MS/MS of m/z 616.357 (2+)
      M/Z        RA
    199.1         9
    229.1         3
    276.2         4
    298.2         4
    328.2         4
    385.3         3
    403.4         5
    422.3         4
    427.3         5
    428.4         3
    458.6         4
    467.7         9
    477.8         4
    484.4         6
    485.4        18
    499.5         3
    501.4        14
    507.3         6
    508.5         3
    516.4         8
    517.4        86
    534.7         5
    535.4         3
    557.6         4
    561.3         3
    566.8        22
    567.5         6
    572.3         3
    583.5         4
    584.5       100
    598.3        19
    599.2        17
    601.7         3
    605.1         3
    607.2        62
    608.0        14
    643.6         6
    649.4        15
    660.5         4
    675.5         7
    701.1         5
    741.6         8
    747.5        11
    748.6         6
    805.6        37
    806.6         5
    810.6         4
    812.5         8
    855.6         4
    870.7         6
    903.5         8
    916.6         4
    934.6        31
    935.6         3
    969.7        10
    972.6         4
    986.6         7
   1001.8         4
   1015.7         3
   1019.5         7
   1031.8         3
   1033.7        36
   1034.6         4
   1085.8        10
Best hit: VVVEGVNIM(+15.99)KK
Confidence: near certain
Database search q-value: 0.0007
Protein: Large ribosomal subunit protein uL24 (rplX, A6QJ81)
Protein positions: 33-43
Organism: Staphylococcus aureus
Marked peaks: 422.3 [y3]; 535.4 [y4]; 649.4 [y5]; 805.6 [y7]; 403.4 [y7++]; 934.6 [y8]; 1033.7 [y9]; 566.8 [y10++]; 199.1 [b2]; 298.2 [b3]; 427.3 [b4]; 484.4 [b5]; 583.5 [b6]; 810.6 [b8]; 1085.8 [b10]; 916.6 [y8-H2O]; 1015.7 [y9-H2O]; 517.4 [y4-H2O or y9++]; 607.2 [parent-H2O++]; 806.6 [y7 isotope]; 935.6 [y8 isotope]; 1034.6 [y9 isotope]

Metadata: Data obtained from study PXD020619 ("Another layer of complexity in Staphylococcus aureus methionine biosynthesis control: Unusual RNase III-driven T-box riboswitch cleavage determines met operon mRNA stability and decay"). Sampled organism(s): Staphylococcus aureus subsp. aureus str. Newman. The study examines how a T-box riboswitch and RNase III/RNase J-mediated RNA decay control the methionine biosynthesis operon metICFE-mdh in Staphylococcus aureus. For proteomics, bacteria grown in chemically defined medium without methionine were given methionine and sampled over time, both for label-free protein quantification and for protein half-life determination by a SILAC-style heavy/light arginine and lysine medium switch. Digest: trypsin. Fragmented by CID. Low-resolution MS/MS; allow 0.5 m/z on fragment masses.